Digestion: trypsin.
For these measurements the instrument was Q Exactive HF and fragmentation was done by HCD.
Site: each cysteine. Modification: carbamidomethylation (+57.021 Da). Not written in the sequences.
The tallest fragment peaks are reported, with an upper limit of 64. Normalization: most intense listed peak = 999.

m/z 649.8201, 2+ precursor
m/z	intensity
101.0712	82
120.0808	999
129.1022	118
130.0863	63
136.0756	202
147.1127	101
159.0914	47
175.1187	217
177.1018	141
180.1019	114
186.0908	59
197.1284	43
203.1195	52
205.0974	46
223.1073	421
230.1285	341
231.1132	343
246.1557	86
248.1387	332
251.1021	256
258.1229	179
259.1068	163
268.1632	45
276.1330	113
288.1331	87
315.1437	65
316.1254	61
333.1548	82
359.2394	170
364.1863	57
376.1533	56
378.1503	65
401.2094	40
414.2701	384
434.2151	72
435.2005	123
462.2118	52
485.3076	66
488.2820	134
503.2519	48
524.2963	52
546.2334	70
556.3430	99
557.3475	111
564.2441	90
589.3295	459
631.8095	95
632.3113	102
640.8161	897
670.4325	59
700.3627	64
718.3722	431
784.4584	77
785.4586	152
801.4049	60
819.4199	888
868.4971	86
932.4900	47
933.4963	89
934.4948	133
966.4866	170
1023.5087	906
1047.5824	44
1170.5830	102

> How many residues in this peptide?
Peptide length = 11 residues.

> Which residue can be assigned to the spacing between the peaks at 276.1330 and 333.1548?
The difference is 57.0218, which corresponds to glycine (G), residue mass 57.0215.

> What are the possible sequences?
- QFGFTETELAR - 0.99

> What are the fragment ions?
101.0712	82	a1+
120.0808	999	F immonium
129.1022	118	unknown
130.0863	63	unknown
136.0756	202	unknown
147.1127	101	unknown
159.0914	47	unknown
175.1187	217	y1+
177.1018	141	internal FG-CO
180.1019	114	unknown
186.0908	59	unknown
197.1284	43	unknown
203.1195	52	unknown
205.0974	46	internal FG
223.1073	421	unknown
230.1285	341	unknown
231.1132	343	unknown
246.1557	86	y2+
248.1387	332	a2+
251.1021	256	unknown
258.1229	179	b2-H2O+
259.1068	163	b2-NH3+
268.1632	45	unknown
276.1330	113	b2+
288.1331	87	unknown
315.1437	65	b3-H2O+
316.1254	61	b3-NH3+
333.1548	82	b3+
359.2394	170	y3+
364.1863	57	unknown
376.1533	56	unknown
378.1503	65	unknown
401.2094	40	y7-H2O++
414.2701	384	unknown
434.2151	72	unknown
435.2005	123	unknown
462.2118	52	b4-H2O+
485.3076	66	unknown
488.2820	134	y4+
503.2519	48	y9-H2O++
524.2963	52	unknown
546.2334	70	unknown
556.3430	99	unknown
557.3475	111	unknown
564.2441	90	b5-NH3+
589.3295	459	y5+
631.8095	95	unknown
632.3113	102	unknown
640.8161	897	parent-H2O++
670.4325	59	unknown
700.3627	64	y6-H2O+
718.3722	431	y6+
784.4584	77	unknown
785.4586	152	unknown
801.4049	60	y7-H2O+
819.4199	888	y7+
868.4971	86	unknown
932.4900	47	unknown
933.4963	89	unknown
934.4948	133	unknown
966.4866	170	y8+
1023.5087	906	y9+
1047.5824	44	unknown
1170.5830	102	y10+

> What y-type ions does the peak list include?
y1, y2, y3, y4, y5, y6, y7, y8, y9 and y10.

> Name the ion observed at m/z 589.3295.
m/z 589.3295 is assigned as y5+, that is, the last 5 residues (TELAR), charge 1+.

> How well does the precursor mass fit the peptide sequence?
Theory gives m/z 649.8224; the error is then -3.6 ppm.

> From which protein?
Peptidase, M16 family (PBR_1208, D8DZ96), residues 377 to 387.